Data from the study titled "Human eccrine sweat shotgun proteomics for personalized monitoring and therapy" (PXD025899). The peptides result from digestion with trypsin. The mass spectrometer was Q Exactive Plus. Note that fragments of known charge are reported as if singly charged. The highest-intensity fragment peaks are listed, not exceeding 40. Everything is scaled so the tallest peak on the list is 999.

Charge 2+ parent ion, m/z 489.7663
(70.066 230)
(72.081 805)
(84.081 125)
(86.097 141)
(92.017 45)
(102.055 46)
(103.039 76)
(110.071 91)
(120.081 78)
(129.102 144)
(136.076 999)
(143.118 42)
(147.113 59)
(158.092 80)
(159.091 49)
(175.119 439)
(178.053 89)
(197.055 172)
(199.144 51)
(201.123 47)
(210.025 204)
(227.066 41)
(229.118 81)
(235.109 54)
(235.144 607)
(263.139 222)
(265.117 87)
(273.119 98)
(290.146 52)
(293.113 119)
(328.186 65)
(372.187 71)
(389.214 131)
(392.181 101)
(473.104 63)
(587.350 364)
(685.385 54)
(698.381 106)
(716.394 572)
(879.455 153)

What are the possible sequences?
#1 VYEVVVDR (0.99)

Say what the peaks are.
y1 = 175.119, y2 = 290.146, y3 = 389.214, y5 = 587.350, y6 = 716.394, y7 = 879.455, b2 = 263.139, b3 = 392.181, y1-NH3 = 158.092, y2-NH3 = 273.119, y3-NH3 = 372.187, y6-H2O = 698.381, a2 = 235.144, internal VV = 199.144, internal EV-CO = 201.123, internal EV = 229.118, internal YE-CO = 265.117, internal YE = 293.113, internal EVV = 328.186, immonium V = 72.081, immonium E = 102.055, immonium Y = 136.076

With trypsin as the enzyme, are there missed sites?
There are none.

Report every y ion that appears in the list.
y1, y2, y3, y5, y6 and y7.